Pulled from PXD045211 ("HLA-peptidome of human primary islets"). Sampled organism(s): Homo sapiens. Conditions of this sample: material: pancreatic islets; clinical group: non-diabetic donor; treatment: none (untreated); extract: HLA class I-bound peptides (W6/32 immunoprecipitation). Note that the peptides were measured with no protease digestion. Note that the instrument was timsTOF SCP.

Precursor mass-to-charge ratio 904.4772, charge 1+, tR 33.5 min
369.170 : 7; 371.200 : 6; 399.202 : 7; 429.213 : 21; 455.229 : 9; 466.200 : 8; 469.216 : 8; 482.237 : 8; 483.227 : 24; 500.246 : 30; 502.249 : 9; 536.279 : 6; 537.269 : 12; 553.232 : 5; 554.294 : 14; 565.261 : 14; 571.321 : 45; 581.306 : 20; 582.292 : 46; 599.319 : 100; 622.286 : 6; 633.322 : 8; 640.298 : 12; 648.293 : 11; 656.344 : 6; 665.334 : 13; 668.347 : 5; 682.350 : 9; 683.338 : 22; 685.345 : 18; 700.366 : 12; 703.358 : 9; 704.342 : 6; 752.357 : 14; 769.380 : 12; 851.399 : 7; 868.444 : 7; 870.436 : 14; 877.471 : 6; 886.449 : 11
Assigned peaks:
- b6, 599.32
- b6-NH3, 582.29
- a6, 571.32
- b5, 500.25
- b5-NH3, 483.23
- b7-NH3, 683.34
- int. NNVT, 429.21
- b6-H2O, 581.31
- b7, 700.37
- b8-H2O, 769.38
- p-H2O, 886.45
- b7-H2O, 682.35
- y5-NH3, 502.25
- y6, 633.32
- b5-H2O, 482.24
- int. ANNV, 399.20
- b4-NH3, 369.17
Best match: SLANNVTSV
Certainty: very strong
Mods: none; Calculated monoisotopic mass: 903.4662 Da; Explained intensity: 65%; Order not shown by the fragments: S1-A3, S8-V9